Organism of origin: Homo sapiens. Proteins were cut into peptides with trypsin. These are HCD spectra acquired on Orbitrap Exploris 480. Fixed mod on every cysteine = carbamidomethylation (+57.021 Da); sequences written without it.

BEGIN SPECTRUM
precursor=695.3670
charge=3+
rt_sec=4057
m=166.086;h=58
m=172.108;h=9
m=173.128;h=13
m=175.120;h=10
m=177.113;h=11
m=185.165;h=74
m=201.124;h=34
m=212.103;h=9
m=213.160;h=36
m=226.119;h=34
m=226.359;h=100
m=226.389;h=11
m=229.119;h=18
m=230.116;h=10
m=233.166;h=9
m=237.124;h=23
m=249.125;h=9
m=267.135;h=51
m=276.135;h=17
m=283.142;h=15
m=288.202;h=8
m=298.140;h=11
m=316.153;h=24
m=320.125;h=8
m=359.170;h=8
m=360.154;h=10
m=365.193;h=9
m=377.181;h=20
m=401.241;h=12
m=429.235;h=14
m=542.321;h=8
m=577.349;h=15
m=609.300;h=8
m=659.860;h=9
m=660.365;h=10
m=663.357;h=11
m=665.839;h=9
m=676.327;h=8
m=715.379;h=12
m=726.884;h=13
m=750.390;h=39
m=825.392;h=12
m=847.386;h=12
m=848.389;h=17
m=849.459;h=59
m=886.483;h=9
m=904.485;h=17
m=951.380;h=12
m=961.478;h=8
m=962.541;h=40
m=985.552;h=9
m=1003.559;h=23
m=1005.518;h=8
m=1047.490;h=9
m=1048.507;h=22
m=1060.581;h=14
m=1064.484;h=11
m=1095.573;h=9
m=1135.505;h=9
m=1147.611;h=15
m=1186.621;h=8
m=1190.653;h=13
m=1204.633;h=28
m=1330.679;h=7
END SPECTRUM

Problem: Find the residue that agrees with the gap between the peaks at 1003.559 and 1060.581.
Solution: Between the peaks lies a gap of 57.022, matching glycine (G), for which the residue mass is 57.021.

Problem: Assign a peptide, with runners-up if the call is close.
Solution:
  VIVQHPETVGSGPQLFQTF - near certain

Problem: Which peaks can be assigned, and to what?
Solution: 166.086 y1; 185.165 a2; 213.160 b2; 249.125 y2-H2O; 267.135 y2; 283.142 internal GPQ; 365.193 internal VQH; 377.181 y3-H2O; 577.349 b5; 715.379 b14++; 886.483 b8-H2O; 904.485 b8; 985.552 b9-H2O; 1003.559 b9; 1060.581 b10; 1147.611 b11; 1186.621 b12-H2O; 1204.633 b12

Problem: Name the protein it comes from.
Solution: BTB/POZ domain-containing protein KCTD3 (KCTD3, Q9Y597), residues 399 to 417 (other genes whose proteins hold it: 1).

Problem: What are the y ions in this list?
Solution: y1 and y2.

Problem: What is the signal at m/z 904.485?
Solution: m/z 904.485 represents b8, namely the first 8 residues (VIVQHPET), charge 1+.

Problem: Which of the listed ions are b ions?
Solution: b2, b5, b8, b9, b10, b11, b12 and b14.